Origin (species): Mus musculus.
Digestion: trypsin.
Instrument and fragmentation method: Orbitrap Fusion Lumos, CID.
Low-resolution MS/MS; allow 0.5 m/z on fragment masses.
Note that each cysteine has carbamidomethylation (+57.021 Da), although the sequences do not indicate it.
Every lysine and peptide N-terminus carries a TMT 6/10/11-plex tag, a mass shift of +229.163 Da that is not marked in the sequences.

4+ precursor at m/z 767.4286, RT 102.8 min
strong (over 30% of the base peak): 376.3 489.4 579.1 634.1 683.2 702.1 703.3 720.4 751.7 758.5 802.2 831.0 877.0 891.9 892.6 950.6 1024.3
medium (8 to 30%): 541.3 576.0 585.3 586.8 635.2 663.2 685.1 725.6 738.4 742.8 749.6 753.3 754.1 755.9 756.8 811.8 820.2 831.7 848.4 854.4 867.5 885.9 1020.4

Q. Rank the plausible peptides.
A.
  KGPGMENPVAVTIFFGANDSSLK (confidence 99%)

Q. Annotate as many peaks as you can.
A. 376.3 (y1); 489.4 (y2); 586.8 (b7²⁺); 663.2 (y4); 685.1 (b9²⁺); 720.4 (b10²⁺); 877.0 (b13²⁺); 892.6 (y6); 950.6 (b14²⁺); 1020.4 (y8); 1024.3 (b15²⁺)

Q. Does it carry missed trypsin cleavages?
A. The number of missed sites is 1: after K1.

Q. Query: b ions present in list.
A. b7, b9, b10, b13, b14 and b15.

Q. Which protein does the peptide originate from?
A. Isoamyl acetate-hydrolyzing esterase 1 homolog (Iah1, Q9DB29), residues 72 to 94.

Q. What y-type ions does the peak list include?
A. y1, y2, y4, y6 and y8.